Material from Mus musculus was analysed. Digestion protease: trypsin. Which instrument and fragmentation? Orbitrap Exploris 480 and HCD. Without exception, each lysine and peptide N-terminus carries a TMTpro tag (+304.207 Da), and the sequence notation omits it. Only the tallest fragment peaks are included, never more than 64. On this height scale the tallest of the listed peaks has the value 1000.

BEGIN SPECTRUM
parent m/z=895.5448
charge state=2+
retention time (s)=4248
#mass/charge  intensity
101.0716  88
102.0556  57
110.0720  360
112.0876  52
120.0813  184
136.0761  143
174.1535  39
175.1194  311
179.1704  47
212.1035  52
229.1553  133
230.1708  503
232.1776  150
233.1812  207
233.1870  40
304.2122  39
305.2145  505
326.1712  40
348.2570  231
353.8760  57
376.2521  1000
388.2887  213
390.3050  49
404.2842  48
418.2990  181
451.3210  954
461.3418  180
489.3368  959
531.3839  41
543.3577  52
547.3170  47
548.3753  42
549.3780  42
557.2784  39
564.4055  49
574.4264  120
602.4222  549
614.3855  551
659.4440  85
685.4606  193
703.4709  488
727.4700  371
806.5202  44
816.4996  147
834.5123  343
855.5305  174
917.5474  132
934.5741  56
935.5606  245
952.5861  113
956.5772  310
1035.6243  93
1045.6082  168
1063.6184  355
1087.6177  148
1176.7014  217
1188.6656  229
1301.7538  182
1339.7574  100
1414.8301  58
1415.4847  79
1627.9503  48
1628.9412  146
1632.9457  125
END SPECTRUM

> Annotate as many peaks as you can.
101.0716 imm(Q); 136.0761 imm(Y); 305.2145 intact tag; 348.2570 a1; 376.2521 b1; 451.3210 y1; 461.3418 a2; 489.3368 b2; 574.4264 a3; 602.4222 b3; 614.3855 y2; 685.4606 b4-H2O; 703.4709 b4; 727.4700 y3; 806.5202 a5; 816.4996 b5-H2O; 834.5123 b5; 855.5305 y4; 917.5474 b6-H2O; 935.5606 b6; 956.5772 y5; 1035.6243 a7; 1045.6082 b7-H2O; 1063.6184 b7; 1087.6177 y6; 1176.7014 b8; 1188.6656 y7; 1301.7538 y8; 1339.7574 b9; 1414.8301 y9

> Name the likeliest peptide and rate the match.
1) AILTMTQLYK (99%)

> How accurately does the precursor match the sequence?
The m/z should be 895.5407 in theory, so the error is +4.6 ppm.